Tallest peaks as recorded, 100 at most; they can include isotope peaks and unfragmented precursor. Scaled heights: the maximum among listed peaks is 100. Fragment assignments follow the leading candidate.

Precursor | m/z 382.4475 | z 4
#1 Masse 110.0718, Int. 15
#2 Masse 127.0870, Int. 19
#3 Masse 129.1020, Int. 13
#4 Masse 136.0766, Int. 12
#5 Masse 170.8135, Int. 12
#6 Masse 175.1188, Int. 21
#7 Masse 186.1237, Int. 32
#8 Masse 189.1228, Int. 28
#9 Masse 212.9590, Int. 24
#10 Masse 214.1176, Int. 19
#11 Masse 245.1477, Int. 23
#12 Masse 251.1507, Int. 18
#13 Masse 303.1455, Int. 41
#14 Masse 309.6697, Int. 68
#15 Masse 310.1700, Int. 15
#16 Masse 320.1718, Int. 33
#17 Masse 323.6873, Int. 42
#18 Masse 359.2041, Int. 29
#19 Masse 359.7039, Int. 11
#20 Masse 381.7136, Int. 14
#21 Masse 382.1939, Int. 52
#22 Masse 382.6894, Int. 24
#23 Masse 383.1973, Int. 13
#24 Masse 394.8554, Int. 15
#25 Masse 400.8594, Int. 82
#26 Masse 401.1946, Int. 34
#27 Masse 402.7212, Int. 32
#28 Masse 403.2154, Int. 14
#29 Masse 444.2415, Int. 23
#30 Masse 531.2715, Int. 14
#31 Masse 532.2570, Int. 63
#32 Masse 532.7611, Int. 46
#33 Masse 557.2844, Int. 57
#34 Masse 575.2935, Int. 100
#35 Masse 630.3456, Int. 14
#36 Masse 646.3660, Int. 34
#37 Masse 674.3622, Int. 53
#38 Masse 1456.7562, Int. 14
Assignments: 175.1188 (y1) | 245.1477 (y4++) | 309.6697 (y5++) | 359.2041 (y6++) | 402.7212 (y7++) | 532.2570 (y10++) | 400.8594 (y11+++) | 214.1176 (b2) | 186.1237 (a2) | 110.0718 (imm(H)) | 310.1700 (y5++ isotope) | 359.7039 (y6++ isotope) | 401.1946 (y11+++ isotope) | 532.7611 (y10++ isotope)
Ranked matches:
#1 NVIHGSDSVESARR (firm)
Modified residues: none
Formula: C61H103N23O23
Intensity explained: 42%
Precursor neutral mass: 1525.761 Da
Stretches of unproven order: N1-V2, G5-D7, S11-R13

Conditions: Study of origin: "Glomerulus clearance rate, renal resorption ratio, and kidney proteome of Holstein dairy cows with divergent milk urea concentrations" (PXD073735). The biological source of the sample is Bos taurus. Sample conditions: strain: German Holstein; material: kidney cortex and medulla; medium: total mixed ration, 15% crude protein. Proteolytic enzyme: trypsin. Instrument = Q Exactive HF.